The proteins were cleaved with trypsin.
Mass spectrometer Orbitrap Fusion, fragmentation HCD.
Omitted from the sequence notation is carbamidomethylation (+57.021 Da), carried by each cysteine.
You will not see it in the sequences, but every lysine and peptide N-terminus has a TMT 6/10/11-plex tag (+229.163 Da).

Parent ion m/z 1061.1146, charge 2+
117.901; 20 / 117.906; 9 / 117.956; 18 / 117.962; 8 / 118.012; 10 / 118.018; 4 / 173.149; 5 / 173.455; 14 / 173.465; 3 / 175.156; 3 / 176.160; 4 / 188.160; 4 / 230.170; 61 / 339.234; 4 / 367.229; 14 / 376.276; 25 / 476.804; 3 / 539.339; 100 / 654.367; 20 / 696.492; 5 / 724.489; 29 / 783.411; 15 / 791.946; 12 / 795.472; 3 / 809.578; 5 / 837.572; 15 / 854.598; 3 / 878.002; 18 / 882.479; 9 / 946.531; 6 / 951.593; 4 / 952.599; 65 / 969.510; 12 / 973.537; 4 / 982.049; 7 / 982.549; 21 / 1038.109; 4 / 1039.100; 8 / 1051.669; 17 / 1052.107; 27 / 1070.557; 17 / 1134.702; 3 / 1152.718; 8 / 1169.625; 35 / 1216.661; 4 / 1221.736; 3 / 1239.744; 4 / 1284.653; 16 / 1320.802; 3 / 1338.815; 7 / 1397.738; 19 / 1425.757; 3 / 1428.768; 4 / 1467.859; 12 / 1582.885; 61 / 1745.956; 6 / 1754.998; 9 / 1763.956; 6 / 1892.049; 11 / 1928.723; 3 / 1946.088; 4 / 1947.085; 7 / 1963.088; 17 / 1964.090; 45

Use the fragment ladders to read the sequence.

The precursor ion at m/z 1061.1146 carries charge 2+, so its neutral mass is 2120.215 Da.

y series, C-terminal end first, starting from the mass of water plus a proton (19.018):
y1 376.276: +357.258 = K(+229.16)
y2 539.339: +163.063 = Y
y3 654.367: +115.028 = D
y4 783.411: +129.044 = E
y5 882.479: +99.068 = V
y6 969.510: +87.031 = S
y7 1070.557: +101.047 = T
y8 1169.625: +99.068 = V
y9 1284.653: +115.028 = D
y10 1397.738: +113.085 = L/I
y11 1754.998: +357.260 = K(+229.16)
Difference between MH+ and the last y ion: 366.22 = H with the terminal +229.16

Beginning at a proton (1.007), read the b ions from the N-terminus:
b1 367.229: +366.222 = H with the terminal +229.16
b2 724.489: +357.260 = K(+229.16)
b3 837.572: +113.083 = L/I
b4 952.599: +115.027 = D
b5 1051.669: +99.070 = V
b6 1152.718: +101.049 = T
b7 1239.744: +87.026 = S
b8 1338.815: +99.071 = V
b9 1467.859: +129.044 = E
b10 1582.885: +115.026 = D
b11 1745.956: +163.071 = Y
Going from the last b ion to the whole peptide (MH+ minus water): 357.26 = K(+229.16)

The match is the peptide HKLDVTSVEDYK. Its calculated mass is 2120.209 Da. The ladders do not distinguish L from I.

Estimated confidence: 99%
Annotated peaks: 539.339 = y2; 952.599 = b4; 230.170 = intact tag; 1582.885 = b10; 1169.625 = y8; 724.489 = b2; 1052.107 = parent-H2O++; 376.276 = y1; 654.367 = y3; 1397.738 = y10; 878.002 = y11++; 1051.669 = b5; 1070.557 = y7; 1284.653 = y9; 783.411 = y4; 837.572 = b3; 367.229 = b1; 1467.859 = b9; 969.510 = y6; 791.946 = b10++; 1754.998 = y11; 882.479 = y5; 1152.718 = b6; 1338.815 = b8; 1745.956 = b11; 696.492 = a2; 809.578 = a3; 1239.744 = b7; 339.234 = a1; 1134.702 = b6-H2O; 1320.802 = b8-H2O; 1221.736 = b7-H2O